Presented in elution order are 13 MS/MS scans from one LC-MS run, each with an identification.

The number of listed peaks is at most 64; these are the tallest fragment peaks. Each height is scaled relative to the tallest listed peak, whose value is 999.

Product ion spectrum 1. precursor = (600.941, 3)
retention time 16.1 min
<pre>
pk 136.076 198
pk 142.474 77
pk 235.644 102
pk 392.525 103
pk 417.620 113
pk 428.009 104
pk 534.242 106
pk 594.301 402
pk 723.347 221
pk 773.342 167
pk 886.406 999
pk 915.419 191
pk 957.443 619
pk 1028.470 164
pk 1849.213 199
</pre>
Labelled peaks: 136.076 imm(Y) | 594.301 y4 | 723.347 y5 | 773.342 b6 | 886.406 y6 | 915.419 b8 | 957.443 y7 | 1028.470 y8
ID: RAEC(cam)QQAAYEYQQR
Confidence: good, 90%
Chemical formula: C74H113N25O26S
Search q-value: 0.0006
Order not shown by the fragments: R1-Q6, Y11-R14

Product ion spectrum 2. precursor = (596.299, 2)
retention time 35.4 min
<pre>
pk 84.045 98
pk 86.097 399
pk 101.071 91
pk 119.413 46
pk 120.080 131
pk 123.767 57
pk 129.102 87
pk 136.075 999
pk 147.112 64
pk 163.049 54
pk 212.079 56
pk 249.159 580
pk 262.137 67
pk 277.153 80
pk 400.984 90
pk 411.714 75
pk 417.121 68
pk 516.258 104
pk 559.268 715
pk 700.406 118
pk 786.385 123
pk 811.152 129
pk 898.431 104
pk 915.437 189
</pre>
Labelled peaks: 84.045 imm(E-H2O) | 86.097 imm(L/I) | 129.102 y1-H2O | 136.075 imm(Y) | 147.112 y1 | 249.159 a2 | 262.137 y2 | 277.153 b2 | 559.268 y5 | 915.437 y8
ID: YLENIPAEDK
Confidence: firm, 99%
Chemical formula: C53H82N12O19
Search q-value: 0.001
Taxon: Paramecium tetraurelia
Order not shown by the fragments: Y1-L2, E3-I5, P6-E8

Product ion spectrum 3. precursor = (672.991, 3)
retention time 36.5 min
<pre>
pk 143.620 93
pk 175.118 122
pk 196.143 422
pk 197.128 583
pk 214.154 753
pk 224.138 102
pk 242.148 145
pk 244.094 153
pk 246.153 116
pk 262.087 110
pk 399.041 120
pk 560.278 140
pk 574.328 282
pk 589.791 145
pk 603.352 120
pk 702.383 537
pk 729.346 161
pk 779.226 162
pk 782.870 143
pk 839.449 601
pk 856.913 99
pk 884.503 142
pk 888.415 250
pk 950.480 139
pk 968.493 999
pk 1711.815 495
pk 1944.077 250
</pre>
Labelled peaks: 175.118 y1 | 214.154 a2 | 224.138 b2-H2O | 242.148 b2 | 244.094 int. DQ | 246.153 y2 | 560.278 b5 | 574.328 y5 | 589.791 y10-NH3^2 | 702.383 y6 | 729.346 y12^2 | 839.449 y7 | 888.415 y15^2 | 950.480 y8-H2O | 968.493 y8 | 1711.815 y15-CH4SO
ID: QIFGNM(ox)DQVEHQSLQAR
Confidence: firm, 99%
Chemical formula: C84H133N27O29S
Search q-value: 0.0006
Order not shown by the fragments: Q1-I2, F3-N5, M6-V9, S13-Q15

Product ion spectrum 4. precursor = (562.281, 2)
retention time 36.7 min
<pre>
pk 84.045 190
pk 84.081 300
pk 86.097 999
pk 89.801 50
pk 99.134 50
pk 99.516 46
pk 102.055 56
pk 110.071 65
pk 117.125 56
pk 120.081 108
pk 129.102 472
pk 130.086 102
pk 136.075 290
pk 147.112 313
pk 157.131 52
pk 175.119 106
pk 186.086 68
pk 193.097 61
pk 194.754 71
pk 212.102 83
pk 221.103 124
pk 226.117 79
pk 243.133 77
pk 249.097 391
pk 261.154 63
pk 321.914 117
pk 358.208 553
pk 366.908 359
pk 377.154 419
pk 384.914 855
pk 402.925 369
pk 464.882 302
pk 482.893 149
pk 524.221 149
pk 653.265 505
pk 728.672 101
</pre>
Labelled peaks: 84.045 a1 | 84.081 imm(K-NH3) | 86.097 imm(L/I) | 102.055 imm(E) | 110.071 imm(H) | 120.081 imm(F) | 129.102 y1-H2O | 130.086 y1-NH3 | 147.112 y1 | 212.102 int. PN | 221.103 a2 | 243.133 int. EI | 249.097 b2 | 261.154 y2 | 358.208 y3 | 377.154 b3 | 524.221 b4 | 653.265 b5
ID: (pyro)-QHQFEIPNK
Confidence: firm, 99%
Chemical formula: C51H74N14O15
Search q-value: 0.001
Taxon: Paramecium tetraurelia
Order not shown by the fragments: Q1-H2

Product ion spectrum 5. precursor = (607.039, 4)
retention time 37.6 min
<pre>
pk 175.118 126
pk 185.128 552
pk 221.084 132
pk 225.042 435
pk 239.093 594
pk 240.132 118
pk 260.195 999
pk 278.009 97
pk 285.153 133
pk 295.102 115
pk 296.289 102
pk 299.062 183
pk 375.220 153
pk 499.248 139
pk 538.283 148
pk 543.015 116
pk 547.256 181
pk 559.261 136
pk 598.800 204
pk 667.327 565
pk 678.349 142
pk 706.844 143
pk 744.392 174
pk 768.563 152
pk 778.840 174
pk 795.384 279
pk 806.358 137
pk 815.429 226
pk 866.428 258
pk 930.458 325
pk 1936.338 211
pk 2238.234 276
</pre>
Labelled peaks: 185.128 b2 | 260.195 y2 | 375.220 y3 | 538.283 y4 | 667.327 y5 | 678.349 int. PSDKHI | 706.844 b13^2 | 795.384 y6 | 866.428 y7
ID: ALGSNPSDKHIEYM(ox)AQEYDLK
Confidence: good, 90%
Chemical formula: C105H161N27O37S
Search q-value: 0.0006
Taxon: Paramecium tetraurelia
Order not shown by the fragments: A1-L2, G3-Y13, L20-K21

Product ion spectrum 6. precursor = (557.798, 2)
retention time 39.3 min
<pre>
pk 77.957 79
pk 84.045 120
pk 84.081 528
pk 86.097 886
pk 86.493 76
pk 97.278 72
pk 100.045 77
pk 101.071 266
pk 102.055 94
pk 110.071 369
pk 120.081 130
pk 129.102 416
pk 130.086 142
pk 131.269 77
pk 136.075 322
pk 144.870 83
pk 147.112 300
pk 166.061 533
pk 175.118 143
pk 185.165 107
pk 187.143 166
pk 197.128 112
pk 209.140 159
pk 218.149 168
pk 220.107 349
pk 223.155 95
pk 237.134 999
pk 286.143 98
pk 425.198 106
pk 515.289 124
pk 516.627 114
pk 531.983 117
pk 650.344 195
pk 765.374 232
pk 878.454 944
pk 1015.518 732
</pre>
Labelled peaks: 84.045 imm(E-H2O) | 84.081 imm(K-NH3) | 86.097 imm(L/I) | 102.055 imm(E) | 110.071 imm(H) | 120.081 imm(F) | 129.102 y1-H2O | 130.086 y1-NH3 | 147.112 y1 | 209.140 a2 | 218.149 y2 | 237.134 b2 | 650.344 y6 | 765.374 y7 | 878.454 y8 | 1015.518 y9
ID: VHIDFGEVAK
Confidence: firm, 99%
Chemical formula: C51H79N13O15
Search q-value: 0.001
Taxon: Paramecium tetraurelia
Order not shown by the fragments: F5-V8

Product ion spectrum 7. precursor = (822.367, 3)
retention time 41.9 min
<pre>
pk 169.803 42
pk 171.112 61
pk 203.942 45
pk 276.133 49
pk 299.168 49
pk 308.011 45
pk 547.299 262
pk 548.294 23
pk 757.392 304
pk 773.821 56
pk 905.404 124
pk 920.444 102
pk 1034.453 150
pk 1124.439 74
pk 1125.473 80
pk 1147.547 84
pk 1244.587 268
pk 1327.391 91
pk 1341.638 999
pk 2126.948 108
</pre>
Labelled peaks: 276.133 b2 | 547.299 y4 | 905.404 y7 | 1034.453 y8 | 1124.439 b9 | 1147.547 y9 | 1244.587 y10 | 1341.638 y11
ID: FQM(ox)KEEEGEPPIEDNEPFQR
Confidence: good, 90%
Chemical formula: C106H157N27O39S
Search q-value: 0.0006
Taxon: Paramecium tetraurelia
Order not shown by the fragments: F1-Q2, M3-E9, D14-E16, P17-R20

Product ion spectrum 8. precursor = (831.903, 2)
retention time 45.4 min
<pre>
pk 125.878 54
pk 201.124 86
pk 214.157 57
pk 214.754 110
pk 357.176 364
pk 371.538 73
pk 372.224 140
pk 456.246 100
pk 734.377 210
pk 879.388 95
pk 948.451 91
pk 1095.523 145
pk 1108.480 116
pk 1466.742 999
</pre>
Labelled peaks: 201.124 a2 | 357.176 b3 | 456.246 b4 | 879.388 y7 | 1108.480 y9
ID: DLQVVQTYDENNPK
Confidence: good, 90%
Chemical formula: C71H111N19O27
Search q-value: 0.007
Order not shown by the fragments: D1-Q3, Q6-T7, Y8-K14

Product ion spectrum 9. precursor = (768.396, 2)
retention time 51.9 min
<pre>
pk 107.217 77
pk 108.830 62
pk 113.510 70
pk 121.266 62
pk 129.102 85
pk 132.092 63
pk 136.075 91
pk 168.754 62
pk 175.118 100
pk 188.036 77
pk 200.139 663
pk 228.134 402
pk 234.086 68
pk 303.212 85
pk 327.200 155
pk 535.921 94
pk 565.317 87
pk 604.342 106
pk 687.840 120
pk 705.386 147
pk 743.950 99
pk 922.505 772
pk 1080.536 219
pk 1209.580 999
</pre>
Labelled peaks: 175.118 y1 | 200.139 a2 | 228.134 b2 | 327.200 b3 | 604.342 y6 | 705.386 y7 | 1080.536 y10 | 1209.580 y11
ID: NLVENNFTSISAAR
Confidence: good, 90%
Chemical formula: C65H106N20O23
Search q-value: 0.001
Taxon: Paramecium tetraurelia
Order not shown by the fragments: N1-L2, N5-F7, S9-A13

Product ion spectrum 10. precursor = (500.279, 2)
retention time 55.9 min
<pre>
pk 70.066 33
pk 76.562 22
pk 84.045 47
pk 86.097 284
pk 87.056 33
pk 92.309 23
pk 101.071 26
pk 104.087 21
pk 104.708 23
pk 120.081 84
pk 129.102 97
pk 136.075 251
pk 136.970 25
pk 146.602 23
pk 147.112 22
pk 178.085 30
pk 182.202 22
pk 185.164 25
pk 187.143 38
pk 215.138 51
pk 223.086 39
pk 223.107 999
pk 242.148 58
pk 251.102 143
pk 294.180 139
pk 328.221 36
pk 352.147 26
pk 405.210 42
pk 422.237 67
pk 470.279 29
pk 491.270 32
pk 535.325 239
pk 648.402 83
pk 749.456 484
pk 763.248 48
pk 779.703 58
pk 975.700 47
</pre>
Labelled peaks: 84.045 imm(Q-NH3) | 86.097 imm(L/I) | 101.071 imm(Q) | 120.081 imm(F) | 129.102 y1-H2O | 136.075 imm(Y) | 147.112 y1 | 187.143 int. TL-CO | 215.138 int. TL | 223.107 a2 | 242.148 int. LQ | 251.102 b2 | 294.180 y2 | 328.221 int. TLL | 352.147 b3 | 405.210 y3-NH3 | 422.237 y3 | 491.270 precursor-H2O^2 | 535.325 y4 | 648.402 y5 | 749.456 y6
ID: SYTLLQFK
Confidence: firm, 99%
Chemical formula: C48H74N10O13
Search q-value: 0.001
Taxon: Paramecium tetraurelia
Order not shown by the fragments: S1-Y2

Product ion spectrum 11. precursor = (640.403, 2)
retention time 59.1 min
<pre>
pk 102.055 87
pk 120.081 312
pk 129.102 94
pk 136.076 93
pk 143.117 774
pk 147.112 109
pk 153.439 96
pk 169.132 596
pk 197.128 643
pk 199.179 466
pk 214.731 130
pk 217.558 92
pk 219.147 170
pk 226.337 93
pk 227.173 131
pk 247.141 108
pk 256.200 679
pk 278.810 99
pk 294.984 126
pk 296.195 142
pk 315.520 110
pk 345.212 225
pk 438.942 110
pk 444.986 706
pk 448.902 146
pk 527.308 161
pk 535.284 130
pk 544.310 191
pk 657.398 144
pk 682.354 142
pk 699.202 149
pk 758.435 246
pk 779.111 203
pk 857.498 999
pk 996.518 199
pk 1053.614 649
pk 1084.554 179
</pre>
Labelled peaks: 129.102 y1-H2O | 147.112 y1 | 199.179 a2 | 227.173 b2 | 296.195 int. PVV | 345.212 y3 | 527.308 y10^2 | 544.310 y5 | 657.398 y6 | 758.435 y7 | 857.498 y8 | 1053.614 y10
ID: ILPVVTLAQPTK
Confidence: firm, 99%
Chemical formula: C60H106N14O16
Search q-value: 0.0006
Taxon: Paramecium tetraurelia
Order not shown by the fragments: P3-V4, A8-Q9, P10-T11

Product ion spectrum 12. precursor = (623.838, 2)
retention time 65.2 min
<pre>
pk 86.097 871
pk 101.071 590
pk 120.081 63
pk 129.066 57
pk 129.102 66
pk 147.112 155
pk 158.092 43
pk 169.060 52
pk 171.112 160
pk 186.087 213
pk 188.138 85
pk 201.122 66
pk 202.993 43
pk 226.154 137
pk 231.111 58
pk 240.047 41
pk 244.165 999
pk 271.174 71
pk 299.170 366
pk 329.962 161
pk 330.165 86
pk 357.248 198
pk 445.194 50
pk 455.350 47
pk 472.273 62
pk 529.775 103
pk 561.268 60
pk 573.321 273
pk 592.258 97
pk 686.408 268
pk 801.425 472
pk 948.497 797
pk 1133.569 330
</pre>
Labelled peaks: 86.097 imm(L/I) | 101.071 imm(Q) | 120.081 imm(F) | 129.102 y1-H2O | 147.112 y1 | 158.092 int. GQ-CO | 171.112 b2 | 186.087 int. GQ | 226.154 y2-H2O | 244.165 y2 | 271.174 a3 | 299.170 b3 | 330.165 int. DLT | 357.248 y3 | 445.194 int. DLTD | 472.273 y4 | 529.775 y9-H2O^2 | 561.268 b5 | 573.321 y5 | 686.408 y6 | 801.425 y7 | 948.497 y8 | 1133.569 y10
ID: LGQFDLTDIPK
Confidence: firm, 99%
Chemical formula: C57H91N13O18
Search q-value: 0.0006
Order not shown by the fragments: none

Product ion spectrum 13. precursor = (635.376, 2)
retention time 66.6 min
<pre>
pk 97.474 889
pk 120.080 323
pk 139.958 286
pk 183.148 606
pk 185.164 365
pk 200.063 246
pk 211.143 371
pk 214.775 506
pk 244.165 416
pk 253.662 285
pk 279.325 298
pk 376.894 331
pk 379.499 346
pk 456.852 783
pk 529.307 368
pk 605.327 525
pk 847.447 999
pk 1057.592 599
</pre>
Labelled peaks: 185.164 a2 | 244.165 y2 | 529.307 y9^2 | 605.327 y5 | 847.447 y7 | 1057.592 y9
ID: LVPLEIPTYPK
Confidence: good, 90%
Chemical formula: C62H100N12O16
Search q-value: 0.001
Taxon: Paramecium tetraurelia
Order not shown by the fragments: L1-V2, P3-L4, E5-I6, P7-Y9, P10-K11

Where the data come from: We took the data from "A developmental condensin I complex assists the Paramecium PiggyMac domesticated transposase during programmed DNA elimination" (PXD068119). Source species: Paramecium tetraurelia. Protein digestion was performed with trypsin. The peptides were measured on timsTOF Pro 2.